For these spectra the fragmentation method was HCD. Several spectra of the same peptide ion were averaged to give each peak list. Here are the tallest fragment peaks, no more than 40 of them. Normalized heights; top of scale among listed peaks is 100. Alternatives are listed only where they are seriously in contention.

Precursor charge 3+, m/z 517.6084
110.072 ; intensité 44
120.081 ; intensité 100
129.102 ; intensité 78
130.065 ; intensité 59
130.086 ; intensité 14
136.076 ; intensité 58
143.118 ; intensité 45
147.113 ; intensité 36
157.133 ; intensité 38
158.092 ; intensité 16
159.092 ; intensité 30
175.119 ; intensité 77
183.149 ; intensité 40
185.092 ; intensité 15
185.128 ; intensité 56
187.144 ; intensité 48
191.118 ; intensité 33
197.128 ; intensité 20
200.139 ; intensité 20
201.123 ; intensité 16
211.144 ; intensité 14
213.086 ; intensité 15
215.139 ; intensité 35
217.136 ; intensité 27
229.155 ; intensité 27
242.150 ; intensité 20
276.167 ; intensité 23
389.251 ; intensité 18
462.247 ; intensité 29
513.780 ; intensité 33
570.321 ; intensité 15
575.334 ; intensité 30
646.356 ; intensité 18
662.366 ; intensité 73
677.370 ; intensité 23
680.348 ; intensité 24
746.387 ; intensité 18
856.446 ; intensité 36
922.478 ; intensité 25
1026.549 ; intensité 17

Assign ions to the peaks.
110.072 is immonium H, 158.092 is a2, 175.119 is y1, 462.247 is y4, 513.780 is y10++, 570.321 is y11++, 575.334 is y5, 662.366 is y6, 856.446 is y8, 1026.549 is y10

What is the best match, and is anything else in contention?
QGEPLGLGHSILCAR
Confidence: near certain, 99%

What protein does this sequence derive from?
UTP--glucose-1-phosphate uridylyltransferase (galF, P0AAB6), residues 104 to 118.

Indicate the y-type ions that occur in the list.
y1, y4, y5, y6, y8, y10 and y11.

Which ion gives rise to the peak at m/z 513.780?
At m/z 513.780: y10++, corresponding to the last 10 residues (GLGHSILCAR), charge 2+.